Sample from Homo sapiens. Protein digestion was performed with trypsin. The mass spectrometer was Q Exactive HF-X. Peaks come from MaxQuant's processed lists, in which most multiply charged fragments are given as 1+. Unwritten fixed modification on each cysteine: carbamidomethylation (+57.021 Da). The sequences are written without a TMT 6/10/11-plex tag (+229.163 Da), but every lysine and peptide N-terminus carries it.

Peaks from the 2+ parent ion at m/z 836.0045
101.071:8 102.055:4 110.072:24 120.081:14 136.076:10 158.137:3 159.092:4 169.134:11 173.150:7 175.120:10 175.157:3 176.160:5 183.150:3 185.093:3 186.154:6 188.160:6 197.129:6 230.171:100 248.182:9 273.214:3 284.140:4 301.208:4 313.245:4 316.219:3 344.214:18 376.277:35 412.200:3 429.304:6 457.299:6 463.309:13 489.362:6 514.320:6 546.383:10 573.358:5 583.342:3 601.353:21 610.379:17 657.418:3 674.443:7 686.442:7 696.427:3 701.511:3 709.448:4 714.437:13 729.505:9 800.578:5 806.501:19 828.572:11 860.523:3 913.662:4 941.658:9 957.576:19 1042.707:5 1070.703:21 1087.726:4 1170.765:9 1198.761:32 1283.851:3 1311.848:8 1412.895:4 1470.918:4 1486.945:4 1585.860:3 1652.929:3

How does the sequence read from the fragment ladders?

Converting the precursor at m/z 836.0045 (2+) to neutral mass gives 1669.994 Da.

y-ion series, C-terminus onward, starting at 19.018 (water plus a proton):
y1 376.277: +357.259 = K(+229.16)
y2 489.362: +113.085 = L/I
y3 546.383: +57.021 = G
y4 674.443: +128.060 = Q
y5 860.523: +186.080 = W
y6 957.576: +97.053 = P
End of the y ladder to MH+: 713.43 = a gap, not read here

b ladder as read from the N-terminus, with a proton (1.007) as the base:
b1 344.214: +343.207 = N with the terminal +229.16
b2 457.299: +113.085 = L/I
b3 514.320: +57.021 = G
b4 601.353: +87.033 = S
b5 714.437: +113.084 = L/I

So the match is NLGSLPWQGLK, and its mass works out to 1669.992 Da. The ladders do not distinguish L from I.

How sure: 0.99
Labelled peaks: {"101.071": "immonium Q", "159.092": "immonium W", "230.171": "cleaved tag", "316.219": "a1", "344.214": "b1", "376.277": "y1", "412.200": "internal-PWQ", "429.304": "a2", "457.299": "b2", "489.362": "y2", "514.320": "b3", "546.383": "y3", "573.358": "a4", "583.342": "b4-H2O", "601.353": "b4", "657.418": "y4-NH3", "674.443": "y4", "686.442": "a5", "696.427": "b5-H2O", "714.437": "b5", "860.523": "y5", "957.576": "y6"}